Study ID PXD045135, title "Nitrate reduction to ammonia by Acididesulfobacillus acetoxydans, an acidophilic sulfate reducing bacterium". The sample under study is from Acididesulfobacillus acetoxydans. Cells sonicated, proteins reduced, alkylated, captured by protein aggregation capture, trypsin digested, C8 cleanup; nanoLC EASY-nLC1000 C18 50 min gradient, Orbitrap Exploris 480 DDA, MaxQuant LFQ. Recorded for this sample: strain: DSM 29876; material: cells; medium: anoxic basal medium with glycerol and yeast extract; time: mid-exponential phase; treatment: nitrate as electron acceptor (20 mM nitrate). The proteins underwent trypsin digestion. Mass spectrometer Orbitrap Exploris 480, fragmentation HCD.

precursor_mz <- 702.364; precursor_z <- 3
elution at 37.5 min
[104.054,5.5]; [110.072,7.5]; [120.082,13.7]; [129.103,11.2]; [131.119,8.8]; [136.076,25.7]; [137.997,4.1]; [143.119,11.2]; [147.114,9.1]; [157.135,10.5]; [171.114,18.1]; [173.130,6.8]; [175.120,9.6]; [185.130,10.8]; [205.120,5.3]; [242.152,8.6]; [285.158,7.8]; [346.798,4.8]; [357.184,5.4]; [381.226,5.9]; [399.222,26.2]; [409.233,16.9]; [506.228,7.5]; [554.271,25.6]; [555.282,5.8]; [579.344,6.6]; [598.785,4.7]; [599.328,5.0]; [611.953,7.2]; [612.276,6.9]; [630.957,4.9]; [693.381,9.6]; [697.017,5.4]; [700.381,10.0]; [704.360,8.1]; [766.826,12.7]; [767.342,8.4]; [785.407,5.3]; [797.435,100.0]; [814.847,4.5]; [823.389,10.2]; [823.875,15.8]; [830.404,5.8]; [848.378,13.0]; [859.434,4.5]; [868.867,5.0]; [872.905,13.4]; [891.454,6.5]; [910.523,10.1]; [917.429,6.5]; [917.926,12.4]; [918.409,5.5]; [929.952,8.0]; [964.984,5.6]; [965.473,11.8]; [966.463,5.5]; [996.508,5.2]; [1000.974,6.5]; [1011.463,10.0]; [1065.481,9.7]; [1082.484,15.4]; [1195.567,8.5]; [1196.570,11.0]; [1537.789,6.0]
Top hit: LQDETGGFYALIPTAFHPK
Confidence: almost certain, 99%
Modifications: none; Chemical formula: C99H145N23O28; Monoisotopic mass: 2104.0629 Da; Share of listed intensity explained: 44%; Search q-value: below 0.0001; Organism: Acididesulfobacillus acetoxydans; Measured neutral mass: 2104.070 Da; Residues the ladder does not order: E4-F8, A15-F16, H17-P18
Peak assignments: 110.07 (Imm-H), 120.08 (Imm-F), 129.10 (y1-18), 136.08 (Imm-Y), 147.11 (y1), 242.15 (b2), 357.18 (b3), 381.23 (y3), 399.22 (y7^2), 599.33 (y5), 700.38 (y6), 797.44 (y7), 848.38 (b8), 910.52 (y8), 996.51 (y18^2), 1011.46 (b9), 1082.48 (b10), 1195.57 (b11), 1196.57 (b11 13C)